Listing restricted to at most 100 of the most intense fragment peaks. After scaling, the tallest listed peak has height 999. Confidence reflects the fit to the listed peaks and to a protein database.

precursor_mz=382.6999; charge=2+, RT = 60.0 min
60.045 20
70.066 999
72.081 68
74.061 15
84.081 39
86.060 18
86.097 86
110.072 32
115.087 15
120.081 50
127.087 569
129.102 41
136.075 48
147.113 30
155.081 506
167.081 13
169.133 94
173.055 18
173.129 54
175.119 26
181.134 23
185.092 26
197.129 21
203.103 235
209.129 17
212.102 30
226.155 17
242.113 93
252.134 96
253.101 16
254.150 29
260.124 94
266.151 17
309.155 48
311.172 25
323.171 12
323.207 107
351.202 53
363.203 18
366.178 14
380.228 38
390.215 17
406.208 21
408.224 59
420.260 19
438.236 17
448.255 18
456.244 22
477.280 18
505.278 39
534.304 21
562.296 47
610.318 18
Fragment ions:
203.103 y2
260.124 y3
456.244 y5
610.318 y7
155.081 b2
252.134 b3
309.155 b4
406.208 b5
505.278 b6
562.296 b7
185.092 y2-H2O
242.113 y3-H2O
438.236 y5-H2O
127.087 a2
477.280 a6
534.304 a7
169.133 internal PV-CO
197.129 internal PV
254.150 internal GPV
311.172 internal GPVG
351.202 internal PGPV
408.224 internal PGPVG
448.255 internal PPGPV
60.045 imm S
70.066 imm P
72.081 imm V
Plausible peptides:
* GPPGPVGPS | very strong
PTMs: none; Calculated mass: 763.3865 Da; Bonds covered: 6 of 8; Observed mass: 763.385 Da; Residues the ladder does not order: G1-P2, P8-S9

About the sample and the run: In terms of species, the sample is from Homo sapiens. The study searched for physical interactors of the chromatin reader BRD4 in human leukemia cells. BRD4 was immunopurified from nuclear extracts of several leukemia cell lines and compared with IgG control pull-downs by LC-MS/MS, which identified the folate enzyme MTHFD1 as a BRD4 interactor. Nuclear extracts immunopurified with anti-BRD4 or IgG resin; on-bead Lys-C/glycine protease digest, reduction, alkylation, trypsin digestion; nanoLC (UltiMate 3000 RSLC) Q Exactive, data-dependent top-12 HCD. The sample: material: nuclear extract of leukemia cells; treatment: IgG control pull-down; extract: BRD4 immunopurification, on-bead digest. The proteins were cleaved with trypsin. Which instrument and fragmentation? Q Exactive and HCD.